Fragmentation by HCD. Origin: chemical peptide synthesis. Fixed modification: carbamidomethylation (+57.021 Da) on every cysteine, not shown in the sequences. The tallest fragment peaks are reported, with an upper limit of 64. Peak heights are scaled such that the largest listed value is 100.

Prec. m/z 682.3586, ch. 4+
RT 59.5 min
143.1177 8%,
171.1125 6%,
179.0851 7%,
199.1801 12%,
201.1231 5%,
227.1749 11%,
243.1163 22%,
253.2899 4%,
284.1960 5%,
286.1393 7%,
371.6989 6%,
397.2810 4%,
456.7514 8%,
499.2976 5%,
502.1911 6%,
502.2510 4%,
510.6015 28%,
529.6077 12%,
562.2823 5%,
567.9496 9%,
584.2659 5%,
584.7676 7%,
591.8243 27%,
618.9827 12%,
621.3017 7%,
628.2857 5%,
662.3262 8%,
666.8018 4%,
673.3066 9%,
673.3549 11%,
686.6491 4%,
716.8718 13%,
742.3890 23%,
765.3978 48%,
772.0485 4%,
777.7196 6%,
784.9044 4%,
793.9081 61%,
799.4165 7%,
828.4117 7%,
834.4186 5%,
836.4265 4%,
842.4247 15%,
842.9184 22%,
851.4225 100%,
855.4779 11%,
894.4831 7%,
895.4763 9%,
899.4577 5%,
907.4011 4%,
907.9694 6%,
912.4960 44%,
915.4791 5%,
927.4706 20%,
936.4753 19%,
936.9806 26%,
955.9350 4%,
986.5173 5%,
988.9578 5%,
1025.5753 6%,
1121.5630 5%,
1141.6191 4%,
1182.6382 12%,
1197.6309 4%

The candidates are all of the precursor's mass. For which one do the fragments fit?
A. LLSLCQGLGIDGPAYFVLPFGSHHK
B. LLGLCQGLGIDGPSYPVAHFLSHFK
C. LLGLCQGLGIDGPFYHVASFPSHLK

B.

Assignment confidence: 0.99
Fragment ions: 851.4225 = y15^2, 793.9081 = y14^2, 765.3978 = y13^2, 912.4960 = b9, 510.6015 = y13^3, 591.8243 = y10^2, 936.9806 = y17^2 M+1, 742.3890 = b7, 927.4706 = y17-18^2, 936.4753 = y17^2, 716.8718 = y12^2, 1182.6382 = y10, 199.1801 = a2, 529.6077 = y14^3, 673.3549 = y11^2, 227.1749 = b2, 855.4779 = b8, 567.9496 = y15^3, 895.4763 = b9-17, 143.1177 = int LG-28, 286.1393 = int GID, 894.4831 = b9-18, 1025.5753 = b10, 907.9694 = y16^2, 171.1125 = int LG, 284.1960 = b3, 986.5173 = y8, 915.4791 = y7, 201.1231 = int LS, 899.4577 = y16-17^2, 1197.6309 = b12, 784.9044 = y14-18^2, 397.2810 = b4